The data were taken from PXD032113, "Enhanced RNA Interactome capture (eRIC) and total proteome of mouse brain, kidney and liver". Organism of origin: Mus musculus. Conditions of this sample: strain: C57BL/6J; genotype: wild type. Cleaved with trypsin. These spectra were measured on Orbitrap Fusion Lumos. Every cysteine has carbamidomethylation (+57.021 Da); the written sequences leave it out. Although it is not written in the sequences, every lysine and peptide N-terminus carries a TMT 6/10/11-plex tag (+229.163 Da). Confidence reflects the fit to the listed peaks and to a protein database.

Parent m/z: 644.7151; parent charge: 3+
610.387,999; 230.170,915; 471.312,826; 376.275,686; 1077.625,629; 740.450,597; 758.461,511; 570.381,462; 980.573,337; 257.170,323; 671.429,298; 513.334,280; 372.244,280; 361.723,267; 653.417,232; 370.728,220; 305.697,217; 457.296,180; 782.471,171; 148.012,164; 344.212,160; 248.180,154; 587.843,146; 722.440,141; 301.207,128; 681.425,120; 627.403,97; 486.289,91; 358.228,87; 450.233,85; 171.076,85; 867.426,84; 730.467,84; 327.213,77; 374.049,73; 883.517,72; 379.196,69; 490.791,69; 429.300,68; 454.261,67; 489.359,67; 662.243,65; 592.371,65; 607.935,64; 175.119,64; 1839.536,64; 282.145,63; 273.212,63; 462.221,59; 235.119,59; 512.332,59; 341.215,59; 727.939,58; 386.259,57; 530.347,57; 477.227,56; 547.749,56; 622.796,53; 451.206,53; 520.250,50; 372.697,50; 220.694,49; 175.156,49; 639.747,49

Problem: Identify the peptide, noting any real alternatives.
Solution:
1. AAVVTSPPPTTAPHK (confidence 99%)

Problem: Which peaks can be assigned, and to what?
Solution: intact tag at 230.170, internal PH at 235.119, y2^2 at 257.170, a1 at 273.212, internal SPP at 282.145, b1 at 301.207, y3^2 at 305.697, y4^2 at 341.215, b2 at 372.244, y1 at 376.275, internal SPPP at 379.196, b3 at 471.312, y7^2 at 490.791, y2 at 513.334, b4 at 570.381, y9^2 at 587.843, y3 at 610.387, b5-H2O at 653.417, b5 at 671.429, y4 at 681.425, a6 at 730.467, b6-H2O at 740.450, b6 at 758.461, y5 at 782.471, y6 at 883.517, y7 at 980.573, y8 at 1077.625